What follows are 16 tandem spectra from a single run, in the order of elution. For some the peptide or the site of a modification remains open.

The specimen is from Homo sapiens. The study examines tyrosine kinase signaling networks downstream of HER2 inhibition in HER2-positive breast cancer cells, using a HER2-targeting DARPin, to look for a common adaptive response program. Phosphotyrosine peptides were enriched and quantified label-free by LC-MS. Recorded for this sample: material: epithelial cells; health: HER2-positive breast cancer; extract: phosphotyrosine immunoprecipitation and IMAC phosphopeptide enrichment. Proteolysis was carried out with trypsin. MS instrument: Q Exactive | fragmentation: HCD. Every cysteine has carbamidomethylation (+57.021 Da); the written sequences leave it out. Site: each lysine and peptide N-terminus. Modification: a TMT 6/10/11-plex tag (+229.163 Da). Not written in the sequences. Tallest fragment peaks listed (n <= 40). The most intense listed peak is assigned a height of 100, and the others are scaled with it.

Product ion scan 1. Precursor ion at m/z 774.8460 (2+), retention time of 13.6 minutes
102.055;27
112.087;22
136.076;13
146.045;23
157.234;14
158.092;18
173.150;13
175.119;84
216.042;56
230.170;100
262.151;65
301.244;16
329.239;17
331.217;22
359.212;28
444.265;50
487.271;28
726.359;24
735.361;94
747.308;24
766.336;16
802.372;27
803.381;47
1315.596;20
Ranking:
1. VDNEDIY(ph)ESR (high, 98%)
Modifications: phosphorylation on Y7 | Explained intensity: 63% | Cleavages seen: 5 of 9 | Order not fixed by the main ion series: N3-D5, I6-E8
Ions assigned: 230.170 [tag ion]; 175.119 [y1]; 262.151 [y2]; 216.042 [imm Y(ph)]; 444.265 [b2]; 102.055 [imm E]; 802.372 [b5]; 747.308 [y5]; 112.087 [imm R-NH3]; 158.092 [y1-NH3]; 329.239 [b1]; 766.336 [precursor-NH3++]; 301.244 [a1]; 136.076 [imm Y]

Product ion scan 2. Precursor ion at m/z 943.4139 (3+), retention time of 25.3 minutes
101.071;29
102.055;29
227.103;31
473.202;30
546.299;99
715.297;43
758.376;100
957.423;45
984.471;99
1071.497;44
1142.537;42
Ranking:
1. Y(ph)QNLENDEDGAQASPEPDGGVGTR (fairly high, 90%)
Modifications: phosphorylation on Y1 | Explained intensity: 100% | Cleavages seen: 8 of 23 | Order not fixed by the main ion series: Q2-N3, L4-E5, N6-Q12, P15-E16, P17-D18, G19-R24
Ions assigned: 758.376 [y8]; 546.299 [y6]; 984.471 [y10]; 957.423 [b5]; 1071.497 [y11]; 715.297 [b3]; 1142.537 [y12]; 227.103 [int PE]; 473.202 [b1]; 102.055 [imm E]; 101.071 [imm Q]

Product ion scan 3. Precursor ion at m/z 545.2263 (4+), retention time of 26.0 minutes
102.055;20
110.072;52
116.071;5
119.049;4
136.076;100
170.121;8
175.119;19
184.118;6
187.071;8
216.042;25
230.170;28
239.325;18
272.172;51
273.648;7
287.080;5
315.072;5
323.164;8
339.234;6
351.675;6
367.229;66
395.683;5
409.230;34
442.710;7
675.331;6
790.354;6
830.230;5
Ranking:
1. HYNGEAY(ph)EDDEHHPR (medium, 80%)
2. HY(ph)NGEAYEDDEHHPR (very low, 15%)
These differ only in where the modification sits.
Ions assigned (top candidate): 136.076 [imm Y]; 367.229 [b1]; 110.072 [imm H]; 272.172 [y2]; 409.230 [y3]; 230.170 [tag ion]; 216.042 [imm Y(ph)]; 102.055 [imm E]; 175.119 [y1]; 187.071 [int GE]; 442.710 [b6-NH3++]; 273.648 [y4++]; 184.118 [b1++]; 339.234 [a1]; 790.354 [y6]; 675.331 [y5]; 395.683 [y6++]; 315.072 [int AY(ph)]; 287.080 [int AY(ph)-CO]

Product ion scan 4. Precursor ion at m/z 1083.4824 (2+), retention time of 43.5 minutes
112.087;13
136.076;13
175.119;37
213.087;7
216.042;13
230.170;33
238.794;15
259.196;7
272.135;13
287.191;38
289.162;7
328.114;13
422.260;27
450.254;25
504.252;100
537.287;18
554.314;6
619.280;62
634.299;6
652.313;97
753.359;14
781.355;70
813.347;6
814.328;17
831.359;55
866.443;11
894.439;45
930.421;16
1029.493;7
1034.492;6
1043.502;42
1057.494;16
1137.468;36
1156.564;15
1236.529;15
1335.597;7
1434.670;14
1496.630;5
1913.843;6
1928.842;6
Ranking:
1. GYSDEIY(ph)VVPDDSQNR (high, 99%)
Modifications: phosphorylation on Y7 | Explained intensity: 87% | Cleavages seen: 13 of 15 | Order not fixed by the main ion series: P10-D11, S13-Q14
Ions assigned: 504.252 [y4]; 652.313 [b4]; 781.355 [b5]; 619.280 [y5]; 831.359 [y7]; 894.439 [b6]; 287.191 [b1]; 175.119 [y1]; 1137.468 [b7]; 230.170 [tag ion]; 422.260 [a2]; 450.254 [b2]; 537.287 [b3]; 814.328 [y7-NH3]; 930.421 [y8]; 1236.529 [b8]; 753.359 [a5]; 328.114 [int PDD]; 136.076 [imm Y]; 216.042 [imm Y(ph)]; 272.135 [y2-NH3]; 112.087 [imm R-NH3]; 866.443 [a6]; 289.162 [y2]; 213.087 [int PD]; 1335.597 [b9]; 259.196 [a1]; 1029.493 [y9]; 634.299 [b4-H2O]; 1034.492 [precursor-H3PO4++]; 813.347 [y7-H2O]; 1496.630 [y12-H2O]

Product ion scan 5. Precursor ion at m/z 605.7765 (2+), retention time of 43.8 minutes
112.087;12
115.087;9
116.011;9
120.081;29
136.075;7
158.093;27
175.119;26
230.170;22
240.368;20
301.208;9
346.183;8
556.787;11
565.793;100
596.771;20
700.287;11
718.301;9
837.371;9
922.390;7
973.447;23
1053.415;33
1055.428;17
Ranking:
1. AY(ph)SSFGGGR (high, 98%)
Modifications: phosphorylation on Y2 | Explained intensity: 48% | Cleavages seen: 5 of 8 | Order not fixed by the main ion series: Y2-S4
Ions assigned: 120.081 [imm F]; 158.093 [y1-NH3]; 175.119 [y1]; 230.170 [tag ion]; 596.771 [precursor-H2O++]; 112.087 [imm R-NH3]; 556.787 [precursor-H3PO4++]; 700.287 [b4-H2O]; 718.301 [b4]; 301.208 [b1]; 346.183 [y4]; 922.390 [b6]; 136.075 [imm Y]

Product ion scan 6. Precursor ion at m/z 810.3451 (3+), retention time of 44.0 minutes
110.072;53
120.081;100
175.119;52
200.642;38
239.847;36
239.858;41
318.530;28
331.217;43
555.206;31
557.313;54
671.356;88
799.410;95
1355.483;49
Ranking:
1. TPENQQFPDNESEEY(ph)HR (fairly high, 90%)
Modifications: phosphorylation on Y15 | Explained intensity: 80% | Cleavages seen: 7 of 16 | Order not fixed by the main ion series: P2-E3, Q6-F7, P8-E14, Y15-H16
Ions assigned: 120.081 [imm F]; 799.410 [b5]; 671.356 [b4]; 557.313 [b3]; 110.072 [imm H]; 175.119 [y1]; 1355.483 [y10]; 331.217 [b1]; 555.206 [y3]

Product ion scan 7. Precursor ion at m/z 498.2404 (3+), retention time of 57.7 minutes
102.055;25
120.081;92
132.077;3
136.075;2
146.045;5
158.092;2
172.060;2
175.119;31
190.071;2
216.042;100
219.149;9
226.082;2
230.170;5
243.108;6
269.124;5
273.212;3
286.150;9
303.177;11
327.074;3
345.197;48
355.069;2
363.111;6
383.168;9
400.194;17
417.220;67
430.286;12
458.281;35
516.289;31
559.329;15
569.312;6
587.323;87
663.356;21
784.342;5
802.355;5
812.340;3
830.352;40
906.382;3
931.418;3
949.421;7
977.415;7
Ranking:
1. DIEY(ph)FVNQR (high, 99%)
Modifications: phosphorylation on Y4 | Explained intensity: 92% | Cleavages seen: 8 of 8 | Order not fixed by the main ion series: none
Ions assigned: 216.042 [imm Y(ph)]; 120.081 [imm F]; 587.323 [b3]; 417.220 [y3]; 345.197 [b1]; 830.352 [b4]; 458.281 [b2]; 516.289 [y4]; 175.119 [y1]; 102.055 [imm E]; 663.356 [y5]; 400.194 [y3-NH3]; 559.329 [a3]; 430.286 [a2]; 303.177 [y2]; 286.150 [y2-NH3]; 949.421 [a5]; 977.415 [b5]; 569.312 [b3-H2O]; 243.108 [int NQ]; 230.170 [tag ion]; 802.355 [a4]; 906.382 [y6]; 812.340 [b4-H2O]; 136.075 [imm Y]; 158.092 [y1-NH3]

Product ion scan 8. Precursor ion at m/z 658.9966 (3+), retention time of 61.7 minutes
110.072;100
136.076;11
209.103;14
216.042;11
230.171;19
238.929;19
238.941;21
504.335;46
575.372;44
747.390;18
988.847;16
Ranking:
1. LMTGDTY(ph)TAHAGAK (low, 45%)
2. LMTGDTYT(ph)AHAGAK (very low, 10%)
3. LMTGDT(ph)YTAHAGAK (very low, 5%)
These differ only in where the modification sits.
Ions assigned (top candidate): 110.072 [imm H]; 504.335 [y3]; 575.372 [y4]; 230.171 [tag ion]; 747.390 [b5]; 209.103 [int AH]; 216.042 [imm Y(ph)]; 136.076 [imm Y]

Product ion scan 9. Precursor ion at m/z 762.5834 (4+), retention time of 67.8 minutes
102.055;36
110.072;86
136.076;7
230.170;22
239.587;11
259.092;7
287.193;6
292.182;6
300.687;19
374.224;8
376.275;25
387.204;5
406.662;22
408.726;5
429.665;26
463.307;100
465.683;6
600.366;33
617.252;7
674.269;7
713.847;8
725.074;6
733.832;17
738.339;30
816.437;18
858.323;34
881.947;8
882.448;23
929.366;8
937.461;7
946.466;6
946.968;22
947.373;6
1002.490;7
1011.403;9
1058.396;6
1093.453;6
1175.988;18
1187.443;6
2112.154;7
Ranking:
1. GSY(ph)GS(ph)DAEEEEYRQQLSEHSK (high, 99%)
Modifications: phosphorylation on Y3 and phosphorylation on S5 | Explained intensity: 67% | Cleavages seen: 10 of 20 | Order not fixed by the main ion series: S5-E8, E10-L16, S17-E18
Ions assigned: 463.307 [y2]; 110.072 [imm H]; 102.055 [imm E]; 858.323 [b6-H3PO4]; 600.366 [y3]; 376.275 [y1]; 230.170 [tag ion]; 300.687 [y3++]; 816.437 [y5]; 929.366 [b7-H3PO4]; 881.947 [y12++]; 374.224 [b2]; 1002.490 [y14-NH3++]; 617.252 [b3]; 136.076 [imm Y]; 674.269 [b4]; 937.461 [y13-H2O++]; 259.092 [int EE]; 946.466 [y13++]; 1058.396 [b8-H3PO4]; 1187.443 [b9-H3PO4]; 287.193 [b1]; 408.726 [y5++]

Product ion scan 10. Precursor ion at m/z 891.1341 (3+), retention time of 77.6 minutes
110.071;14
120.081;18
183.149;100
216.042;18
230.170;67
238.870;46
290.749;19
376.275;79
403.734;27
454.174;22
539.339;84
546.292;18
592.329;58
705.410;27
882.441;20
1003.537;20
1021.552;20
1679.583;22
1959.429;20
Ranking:
1. TFNLTAGSLESTEPIY(ph)VYK (fairly high, 90%)
Modifications: phosphorylation on Y16 | Explained intensity: 62% | Cleavages seen: 6 of 18 | Order not fixed by the main ion series: T1-N3, T5-S8, L9-E13, P14-V17
Ions assigned: 539.339 [y2]; 376.275 [y1]; 230.170 [tag ion]; 592.329 [b3]; 705.410 [b4]; 454.174 [int PIY(ph)]; 1003.537 [b8-H2O]; 1021.552 [b8]; 546.292 [y6++]; 216.042 [imm Y(ph)]; 120.081 [imm F]

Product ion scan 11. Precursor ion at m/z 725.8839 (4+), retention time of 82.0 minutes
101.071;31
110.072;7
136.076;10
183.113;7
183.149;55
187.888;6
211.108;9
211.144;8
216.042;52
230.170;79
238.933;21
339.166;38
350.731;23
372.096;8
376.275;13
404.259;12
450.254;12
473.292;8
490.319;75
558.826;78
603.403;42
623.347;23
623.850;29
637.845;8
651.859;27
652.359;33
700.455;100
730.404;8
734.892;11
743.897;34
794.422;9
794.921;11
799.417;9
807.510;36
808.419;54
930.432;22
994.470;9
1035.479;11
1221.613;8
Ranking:
1. GYKPPDEGPSEY(ph)QTIPLNK (medium, 65%)
2. GYKPPDEGPSEYQT(ph)IPLNK (very low, 35%)
These differ only in where the modification sits.
Ions assigned (top candidate): 700.455 [y4]; 230.170 [tag ion]; 558.826 [b6++]; 490.319 [y2]; 183.149 [int IP-CO]; 808.419 [b11++]; 216.042 [imm Y(ph)]; 603.403 [y3]; 807.510 [b3]; 743.897 [b10++]; 652.359 [b8++ 13C]; 101.071 [imm Q]; 623.850 [b7++ 13C]; 651.859 [b8++]; 623.347 [b7++]; 350.731 [y4++]; 376.275 [y1]; 404.259 [b3++]; 450.254 [b2]; 734.892 [b10-H2O++]; 1035.479 [b14-H2O++]; 136.076 [imm Y]; 799.417 [b11-H2O++]; 372.096 [int Y(ph)Q]; 211.144 [int IP]; 473.292 [y2-NH3]

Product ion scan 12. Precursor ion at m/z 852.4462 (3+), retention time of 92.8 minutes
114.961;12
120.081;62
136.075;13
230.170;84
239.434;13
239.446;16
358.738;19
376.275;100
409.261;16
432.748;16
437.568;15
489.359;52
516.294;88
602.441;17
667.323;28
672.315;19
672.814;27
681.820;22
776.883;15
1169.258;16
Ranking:
1. KEEADY(ph)SAFGTDTLIK (low, 55%)
2. KEEADYSAFGTDT(ph)LIK (very low, 15%)
3. KEEADYSAFGT(ph)DTLIK (very low, 10%)
4. KEEADYS(ph)AFGTDTLIK (very low, 10%)
These differ only in where the modification sits.
Ions assigned (top candidate): 376.275 [y1]; 516.294 [b5++]; 230.170 [tag ion]; 120.081 [imm F]; 489.359 [y2]; 672.814 [b7-NH3++]; 672.315 [b7-H2O++]; 358.738 [b2++]; 602.441 [y3]; 136.075 [imm Y]

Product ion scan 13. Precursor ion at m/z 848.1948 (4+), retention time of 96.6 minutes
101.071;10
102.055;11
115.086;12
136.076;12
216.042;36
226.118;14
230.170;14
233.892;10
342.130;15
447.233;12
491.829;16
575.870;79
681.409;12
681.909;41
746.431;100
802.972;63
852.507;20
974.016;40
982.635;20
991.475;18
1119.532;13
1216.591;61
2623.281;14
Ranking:
1. AGKPGLPAPDELVY(ph)QVPQSTQEVSGAGR (fairly high, 90%)
Modifications: phosphorylation on Y14 | Explained intensity: 93% | Cleavages seen: 11 of 27 | Order not fixed by the main ion series: A1-L6, P7-A8, P9-D10, Q15-V16, S19-V23, S24-R28
Ions assigned: 746.431 [b11++]; 575.870 [b8++]; 802.972 [b12++]; 1216.591 [y12]; 681.909 [b10++]; 974.016 [b14++]; 216.042 [imm Y(ph)]; 852.507 [b13++]; 982.635 [b6]; 991.475 [y10]; 491.829 [b6++]; 342.130 [int PDE]; 226.118 [int PQ]; 230.170 [tag ion]; 1119.532 [y11]; 447.233 [y5]; 136.076 [imm Y]; 102.055 [imm E]; 101.071 [imm Q]

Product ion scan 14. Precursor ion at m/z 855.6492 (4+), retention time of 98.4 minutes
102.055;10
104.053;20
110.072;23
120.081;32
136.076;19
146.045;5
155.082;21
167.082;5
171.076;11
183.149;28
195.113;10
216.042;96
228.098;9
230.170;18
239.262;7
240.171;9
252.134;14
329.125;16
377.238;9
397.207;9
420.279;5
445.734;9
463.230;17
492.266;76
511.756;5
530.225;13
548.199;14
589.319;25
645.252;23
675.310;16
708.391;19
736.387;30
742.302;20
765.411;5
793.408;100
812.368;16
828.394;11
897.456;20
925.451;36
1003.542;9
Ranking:
1. FDPFGPIGTSPPGPNPDHLPPPGYDDMY(ph)L (very low, 30%)
2. FDPFGPIGTSPPGPNPDHLPPPGY(ph)DDMYL (very low, 20%)
3. FDPFGPIGTS(ph)PPGPNPDHLPPPGYDDMYL (very low, 10%)
These differ only in where the modification sits.
Ions assigned (top candidate): 793.408 [b5]; 216.042 [imm Y(ph)]; 492.266 [b2]; 120.081 [imm F]; 736.387 [b4]; 589.319 [b3]; 645.252 [int PPGYDD]; 110.072 [imm H]; 155.082 [int GP]; 104.053 [imm M]; 708.391 [a4]; 136.076 [imm Y]; 230.170 [tag ion]; 463.230 [int PDHL]; 252.134 [int PPG]; 548.199 [int PGYDD]; 530.225 [int PPGYD]; 195.113 [int PP]; 377.238 [b1]; 1003.542 [b7]; 765.411 [a5]

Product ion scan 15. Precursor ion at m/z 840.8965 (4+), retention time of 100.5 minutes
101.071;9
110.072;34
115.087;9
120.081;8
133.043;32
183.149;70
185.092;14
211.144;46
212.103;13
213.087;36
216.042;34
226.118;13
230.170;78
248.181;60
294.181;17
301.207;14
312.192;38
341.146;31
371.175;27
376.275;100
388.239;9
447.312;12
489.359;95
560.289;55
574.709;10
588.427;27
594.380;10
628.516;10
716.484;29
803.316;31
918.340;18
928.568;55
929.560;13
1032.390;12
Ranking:
1. ASGDY(ph)DNDCTNPITPLCTQPDQVIK (fairly high, 90%)
Modifications: phosphorylation on Y5 | Explained intensity: 84% | Cleavages seen: 11 of 24 | Order not fixed by the main ion series: G3-D4, D8-Q19, P20-D21
Ions assigned: 376.275 [y1]; 489.359 [y2]; 230.170 [tag ion]; 183.149 [int PI-CO]; 560.289 [b4]; 928.568 [y6]; 211.144 [int PI]; 312.192 [int PIT]; 213.087 [int PD]; 216.042 [imm Y(ph)]; 133.043 [imm C(cam)]; 341.146 [int QPD]; 803.316 [b5]; 716.484 [y4]; 371.175 [int PLC]; 588.427 [y3]; 918.340 [b6]; 294.181 [int PIT-H2O]; 301.207 [b1]; 185.092 [int PD-CO]; 226.118 [int QP]; 212.103 [int NP]; 1032.390 [b7]; 388.239 [b2]; 101.071 [imm Q]

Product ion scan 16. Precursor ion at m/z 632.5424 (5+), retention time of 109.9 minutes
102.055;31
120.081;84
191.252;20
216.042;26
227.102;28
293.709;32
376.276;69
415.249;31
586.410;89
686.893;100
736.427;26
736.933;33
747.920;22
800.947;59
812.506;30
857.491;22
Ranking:
1. NALKQETEVELY(ph)NEFPEPIK (fairly high, 90%)
Modifications: phosphorylation on Y12 | Explained intensity: 94% | Cleavages seen: 8 of 19 | Order not fixed by the main ion series: N1-A2, L3-E8, Y12-F15, P16-E17, P18-I19
Ions assigned: 686.893 [b8++]; 586.410 [y3]; 120.081 [imm F]; 376.276 [y1]; 800.947 [b10++]; 736.933 [b9++ 13C]; 293.709 [y3++]; 102.055 [imm E]; 415.249 [b2]; 812.506 [y5]; 227.102 [int PE]; 216.042 [imm Y(ph)]; 736.427 [b9++]; 857.491 [b11++]